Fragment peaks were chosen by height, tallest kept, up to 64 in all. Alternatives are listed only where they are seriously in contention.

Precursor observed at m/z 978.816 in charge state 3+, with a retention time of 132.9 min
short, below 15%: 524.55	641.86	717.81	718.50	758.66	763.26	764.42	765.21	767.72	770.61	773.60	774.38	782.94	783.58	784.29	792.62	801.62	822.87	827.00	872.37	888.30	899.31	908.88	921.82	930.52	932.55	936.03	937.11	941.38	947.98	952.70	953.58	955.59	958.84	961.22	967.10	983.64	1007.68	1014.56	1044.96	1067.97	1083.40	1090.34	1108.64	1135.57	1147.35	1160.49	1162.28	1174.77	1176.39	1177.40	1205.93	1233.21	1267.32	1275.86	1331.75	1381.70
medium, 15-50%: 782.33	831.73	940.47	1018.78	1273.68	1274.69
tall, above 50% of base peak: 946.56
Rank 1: [TMT6plex]-QSS[Phospho]TADAPEAQHEPGITITEWK[TMT6plex] [0.40]; or [TMT6plex]-QS[Phospho]STADAPEAQHEPGITITEWK[TMT6plex] [0.40]; or [TMT6plex]-QSST[Phospho]ADAPEAQHEPGITITEWK[TMT6plex] [0.15]
Taxon: Mus musculus
Fragment annotation (top candidate):
946.56	p-H3PO4^3+
1273.68	y9
1274.69	y9 isotope
1018.78	y16^2+
782.33	b13-H3PO4^2+
831.73	b13^2+
1162.28	y19^2+
899.31	b6
774.38	y4-H2O
770.61	y11^2+
784.29	b5
872.37	b7-H3PO4

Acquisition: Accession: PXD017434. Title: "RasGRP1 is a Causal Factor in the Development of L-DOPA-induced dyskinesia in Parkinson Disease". Organism of origin: Mus musculus. Experimental condition: material: striatum; treatment: L-DOPA; extract: phosphopeptide enrichment (Fe-NTA). Protease for the digest: trypsin. MS/MS on Orbitrap Fusion, fragmentation by CID. Fragments were measured at unit resolution, so match them within 0.5 m/z.